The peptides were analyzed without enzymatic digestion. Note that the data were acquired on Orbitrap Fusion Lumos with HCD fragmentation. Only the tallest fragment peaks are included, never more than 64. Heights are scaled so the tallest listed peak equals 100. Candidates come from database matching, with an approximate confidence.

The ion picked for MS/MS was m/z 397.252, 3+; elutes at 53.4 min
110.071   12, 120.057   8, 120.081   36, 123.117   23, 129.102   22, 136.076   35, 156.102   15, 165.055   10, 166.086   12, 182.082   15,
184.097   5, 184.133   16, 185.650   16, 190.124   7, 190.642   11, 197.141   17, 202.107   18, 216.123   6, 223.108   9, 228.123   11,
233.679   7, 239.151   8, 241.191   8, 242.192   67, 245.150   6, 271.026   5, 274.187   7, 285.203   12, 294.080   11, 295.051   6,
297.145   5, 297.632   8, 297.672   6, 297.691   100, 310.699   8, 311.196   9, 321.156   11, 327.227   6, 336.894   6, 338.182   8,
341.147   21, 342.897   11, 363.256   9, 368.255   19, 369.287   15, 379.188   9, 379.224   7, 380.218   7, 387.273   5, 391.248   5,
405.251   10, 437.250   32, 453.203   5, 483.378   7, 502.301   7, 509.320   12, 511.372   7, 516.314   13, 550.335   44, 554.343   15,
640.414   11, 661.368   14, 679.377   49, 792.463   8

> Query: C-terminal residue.
The residue is tyrosine (Y).

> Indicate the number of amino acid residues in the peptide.
It has 9 residues.

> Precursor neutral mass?
1188.734 Da, i.e. (m/z − 1.00728) × 3.

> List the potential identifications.
1) RKLLELVRY [near certain, 99%]

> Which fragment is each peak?
| m/z | ion |
|---|---|
| 136.08 | Imm-Y |
| 182.08 | y(1) |
| 190.64 | b(3)-H2O++ |
| 285.20 | b(2) |
| 321.16 | y(2)-NH3 |
| 338.18 | y(2) |
| 391.25 | precursor-H2O+++ |
| 437.25 | y(3) |
| 483.38 | a(4) |
| 511.37 | b(4) |
| 550.34 | y(4) |
| 640.41 | b(5) |
| 661.37 | y(5)-H2O |
| 679.38 | y(5) |
| 792.46 | y(6) |